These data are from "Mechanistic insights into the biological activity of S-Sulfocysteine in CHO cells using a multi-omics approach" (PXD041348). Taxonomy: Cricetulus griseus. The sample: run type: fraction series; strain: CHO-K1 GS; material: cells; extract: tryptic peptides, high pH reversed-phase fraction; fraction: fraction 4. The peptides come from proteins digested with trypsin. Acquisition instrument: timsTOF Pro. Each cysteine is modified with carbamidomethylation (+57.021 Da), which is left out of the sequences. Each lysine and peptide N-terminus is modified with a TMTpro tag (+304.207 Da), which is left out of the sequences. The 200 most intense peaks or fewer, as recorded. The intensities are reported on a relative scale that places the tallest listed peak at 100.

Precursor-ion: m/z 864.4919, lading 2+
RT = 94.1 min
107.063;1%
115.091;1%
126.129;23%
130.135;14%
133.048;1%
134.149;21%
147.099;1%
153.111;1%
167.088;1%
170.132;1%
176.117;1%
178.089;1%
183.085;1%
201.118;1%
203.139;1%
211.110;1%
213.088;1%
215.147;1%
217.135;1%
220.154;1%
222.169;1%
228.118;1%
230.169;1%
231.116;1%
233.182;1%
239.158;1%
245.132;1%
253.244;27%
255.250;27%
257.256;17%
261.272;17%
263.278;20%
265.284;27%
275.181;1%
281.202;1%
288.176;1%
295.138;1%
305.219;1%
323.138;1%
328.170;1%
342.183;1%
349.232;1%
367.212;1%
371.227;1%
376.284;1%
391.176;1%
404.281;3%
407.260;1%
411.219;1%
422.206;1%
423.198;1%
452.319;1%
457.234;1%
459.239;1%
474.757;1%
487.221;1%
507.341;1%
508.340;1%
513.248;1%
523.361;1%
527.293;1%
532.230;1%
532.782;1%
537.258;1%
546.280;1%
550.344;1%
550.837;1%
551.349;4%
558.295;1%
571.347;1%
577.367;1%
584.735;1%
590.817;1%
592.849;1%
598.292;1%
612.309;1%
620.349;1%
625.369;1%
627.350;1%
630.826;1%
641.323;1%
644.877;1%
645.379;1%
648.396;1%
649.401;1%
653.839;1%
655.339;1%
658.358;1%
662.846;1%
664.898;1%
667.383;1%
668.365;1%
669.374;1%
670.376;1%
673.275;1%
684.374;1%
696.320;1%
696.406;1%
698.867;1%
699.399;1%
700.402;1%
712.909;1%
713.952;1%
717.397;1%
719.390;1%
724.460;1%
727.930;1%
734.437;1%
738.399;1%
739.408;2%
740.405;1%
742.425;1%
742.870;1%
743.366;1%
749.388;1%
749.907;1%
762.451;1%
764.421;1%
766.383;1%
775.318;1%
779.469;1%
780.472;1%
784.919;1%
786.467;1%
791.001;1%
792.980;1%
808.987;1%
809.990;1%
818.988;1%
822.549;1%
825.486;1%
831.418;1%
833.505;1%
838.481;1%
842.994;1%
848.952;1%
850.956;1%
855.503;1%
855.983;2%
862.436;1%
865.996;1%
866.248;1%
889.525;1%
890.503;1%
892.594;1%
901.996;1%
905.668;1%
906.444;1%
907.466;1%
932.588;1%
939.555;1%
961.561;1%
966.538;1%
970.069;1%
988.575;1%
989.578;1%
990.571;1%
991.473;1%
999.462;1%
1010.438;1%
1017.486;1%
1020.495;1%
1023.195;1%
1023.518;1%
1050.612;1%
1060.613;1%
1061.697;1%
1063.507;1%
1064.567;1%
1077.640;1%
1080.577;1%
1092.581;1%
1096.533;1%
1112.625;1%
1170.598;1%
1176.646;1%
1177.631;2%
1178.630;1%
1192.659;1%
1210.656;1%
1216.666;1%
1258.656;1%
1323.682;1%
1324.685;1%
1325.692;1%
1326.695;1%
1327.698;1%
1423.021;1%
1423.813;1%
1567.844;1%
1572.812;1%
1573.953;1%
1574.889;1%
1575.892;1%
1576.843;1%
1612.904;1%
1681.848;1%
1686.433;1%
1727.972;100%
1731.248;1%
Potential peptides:
1) VFPNQVACGK - fairly confident, 90%
Theoretical neutral mass: 1726.9686 Da
Share of listed intensity explained: 50%
Bonds covered: 7 of 9
What each peak is: 126.129 reporter | 130.135 reporter | 134.149 reporter | 376.284 a1 | 404.281 b1 | 551.349 b2 | 648.396 b3 | 662.846 y9 2+ | 668.365 y3 | 669.374 y3 isotope | 670.376 y3 2nd isotope | 739.408 y4 | 740.405 y4 isotope | 762.451 b4 | 838.481 y5 | 855.983 prec-NH3 2+ | 890.503 b5 | 966.538 y6 | 1060.613 b7 | 1080.577 y7 | 1177.631 y8 | 1178.630 y8 isotope | 1727.972 prec